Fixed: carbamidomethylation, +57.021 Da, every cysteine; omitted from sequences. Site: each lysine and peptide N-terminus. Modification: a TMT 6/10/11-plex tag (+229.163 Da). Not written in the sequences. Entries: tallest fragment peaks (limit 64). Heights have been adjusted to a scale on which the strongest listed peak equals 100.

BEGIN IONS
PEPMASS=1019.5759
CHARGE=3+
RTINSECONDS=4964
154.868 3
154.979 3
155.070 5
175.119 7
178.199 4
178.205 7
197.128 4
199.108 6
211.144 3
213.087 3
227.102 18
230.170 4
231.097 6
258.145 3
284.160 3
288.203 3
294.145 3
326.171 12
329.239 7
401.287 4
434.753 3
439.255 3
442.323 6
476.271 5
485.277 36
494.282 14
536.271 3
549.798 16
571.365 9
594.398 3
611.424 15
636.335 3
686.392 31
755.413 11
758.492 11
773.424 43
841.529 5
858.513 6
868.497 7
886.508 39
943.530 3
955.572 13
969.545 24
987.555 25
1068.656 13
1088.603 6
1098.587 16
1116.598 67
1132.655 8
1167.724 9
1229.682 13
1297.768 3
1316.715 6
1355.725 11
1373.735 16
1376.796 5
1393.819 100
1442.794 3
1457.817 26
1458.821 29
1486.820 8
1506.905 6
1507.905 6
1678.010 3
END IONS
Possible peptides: {"VLEDSLTEISGLIPEVLNM[Oxidation]FPILLR": "99%"}
Calculated mass: 3055.7082 Da
Share of listed intensity explained: 84%
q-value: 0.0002
Source protein: Cytochrome P450 2D10 (Cyp2d10, P24456)
Protein positions: 211-235
Taxon: Mus musculus
Neutral mass: 3055.706 Da
Annotation: 175.119 -> y1; 288.203 -> y2; 401.287 -> y3; 611.424 -> y5; 758.492 -> y6; 1132.655 -> y9; 1457.817 -> y12; 329.239 -> b1; 442.323 -> b2; 571.365 -> b3; 686.392 -> b4; 773.424 -> b5; 886.508 -> b6; 987.555 -> b7; 1116.598 -> b8; 1229.682 -> b9; 1316.715 -> b10; 1373.735 -> b11; 1486.820 -> b12; 594.398 -> y5-NH3; 841.529 -> y7-CH4SO; 955.572 -> y8-CH4SO; 1068.656 -> y9-CH4SO; 1167.724 -> y10-CH4SO; 1393.819 -> y12-CH4SO; 1506.905 -> y13-CH4SO; 755.413 -> b5-H2O; 868.497 -> b6-H2O; 969.545 -> b7-H2O; 1098.587 -> b8-H2O; 1355.725 -> b11-H2O; 858.513 -> a6; 1088.603 -> a8; 1458.821 -> a12; 199.108 -> int PE-CO; 211.144 -> int IP; 213.087 -> int TE-H2O; 227.102 -> int PE; 231.097 -> int TE; 258.145 -> int ISG; 326.171 -> int PEV; 439.255 -> int IPEV; 230.170 -> cleaved tag; 1507.905 -> y13-CH4SO+i

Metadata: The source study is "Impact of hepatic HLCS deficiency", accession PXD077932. Species: Mus musculus. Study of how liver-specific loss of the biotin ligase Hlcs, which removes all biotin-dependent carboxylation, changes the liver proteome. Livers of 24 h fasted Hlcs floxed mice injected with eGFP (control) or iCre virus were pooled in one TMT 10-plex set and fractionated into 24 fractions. Sample details: run type: fraction series; material: liver; genotype: Hlcs floxed; time: 24 h fasted; tmt mix: eGFP-injected control and iCre-injected Hlcs liver knockout; fraction: 12. Proteolysis: trypsin. Fragmentation by HCD; spectra measured on Orbitrap Fusion Lumos.